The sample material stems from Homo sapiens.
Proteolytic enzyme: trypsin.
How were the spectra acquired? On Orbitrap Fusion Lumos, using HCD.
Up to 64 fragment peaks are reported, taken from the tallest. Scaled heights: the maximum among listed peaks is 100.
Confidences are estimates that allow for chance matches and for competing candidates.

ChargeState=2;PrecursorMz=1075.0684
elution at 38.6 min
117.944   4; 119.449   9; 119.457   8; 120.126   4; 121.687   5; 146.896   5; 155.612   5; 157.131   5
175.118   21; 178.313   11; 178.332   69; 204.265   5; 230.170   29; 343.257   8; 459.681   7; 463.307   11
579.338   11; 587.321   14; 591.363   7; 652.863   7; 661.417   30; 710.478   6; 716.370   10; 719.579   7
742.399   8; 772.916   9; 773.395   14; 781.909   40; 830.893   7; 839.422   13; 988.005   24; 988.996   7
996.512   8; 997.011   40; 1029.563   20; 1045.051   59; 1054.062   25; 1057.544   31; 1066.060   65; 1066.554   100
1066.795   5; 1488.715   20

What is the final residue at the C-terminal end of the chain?
Arginine, symbol R.

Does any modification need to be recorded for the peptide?
Yes, modified as follows: a TMT 6/10/11-plex tag on the N-terminus, carbamidomethylation on C6 and a TMT 6/10/11-plex tag on K11.

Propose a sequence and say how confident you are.
[TMT6plex]-IEDEEC[Carbamidomethyl]VRLDK[TMT6plex]ER
Probability correct: 0.99

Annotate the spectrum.
1066.55: precursor-NH3++ | 1066.06: precursor-H2O++ | 781.91: y10++ | 661.42: y3+ | 230.17: cleaved tag | 988.01: b12++ | 175.12: y1+ | 1488.72: b10+ | 587.32: b3+ | 773.40: y10-NH3++ | 839.42: y11++ | 716.37: b4+ | 343.26: b1+ | 652.86: y8++